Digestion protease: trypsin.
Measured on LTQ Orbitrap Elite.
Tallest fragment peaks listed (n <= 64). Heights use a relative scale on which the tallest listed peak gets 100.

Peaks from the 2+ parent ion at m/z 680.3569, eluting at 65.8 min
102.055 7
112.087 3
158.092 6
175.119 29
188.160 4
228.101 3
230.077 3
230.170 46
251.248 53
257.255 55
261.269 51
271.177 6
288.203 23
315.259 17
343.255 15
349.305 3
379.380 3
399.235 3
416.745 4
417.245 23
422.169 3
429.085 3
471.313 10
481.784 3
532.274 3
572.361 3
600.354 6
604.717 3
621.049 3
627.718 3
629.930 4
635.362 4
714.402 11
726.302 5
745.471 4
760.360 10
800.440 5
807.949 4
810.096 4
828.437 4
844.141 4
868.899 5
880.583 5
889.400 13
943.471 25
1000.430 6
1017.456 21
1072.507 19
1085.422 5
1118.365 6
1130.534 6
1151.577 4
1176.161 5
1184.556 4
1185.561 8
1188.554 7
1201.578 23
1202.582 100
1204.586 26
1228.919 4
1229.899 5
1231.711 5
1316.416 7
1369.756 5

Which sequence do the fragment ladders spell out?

A precursor at m/z 680.3569 with charge 2+ means a neutral mass of 1358.699 Da.

With water plus a proton (19.018) as the starting point, the y ladder from the C-terminus reads:
y1 175.119: +156.101 = R
y2 288.203: +113.084 = L/I
y3 417.245: +129.042 = E
y4 532.274: +115.029 = D
y6 760.360: +228.086 = a gap, perhaps M + P, or N + N
y7 889.400: +129.040 = E
y8 1017.456: +128.056 = Q
Last y -> MH+ (whole peptide): 342.25 = L/I with the terminal +229.16

b series, read from the N-terminus, starting from a proton (1.007):
b1 343.255: +342.248 = L/I with the terminal +229.16
b2 471.313: +128.058 = Q
b3 600.354: +129.041 = E
b4 714.402: +114.048 = N
b5 828.437: +114.035 = N
b6 943.471: +115.034 = D
b7 1072.507: +129.036 = E
From the final b ion to the whole peptide (MH+ minus water): 269.19 = a gap, perhaps L/I + R

The match is [+229.1629]-IQENNDELR (calculated mass 1358.699 Da). The steps do not tell L from I, so the letters chosen there are not shown by the ladders.

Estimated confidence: secure, 99%
Fragment annotation: imm. E 102.055; imm. R-NH3 112.087; y1-NH3 158.092; y1 175.119; cleaved tag 230.170; y2-NH3 271.177; y2 288.203; a1 315.259; b1 343.255; y3-H2O 399.235; y3 417.245; b2 471.313; y4 532.274; a3 572.361; b3 600.354; b4 714.402; y6 760.360; b5 828.437; y7 889.400; b6 943.471; y8-NH3 1000.430; y8 1017.456; b7 1072.507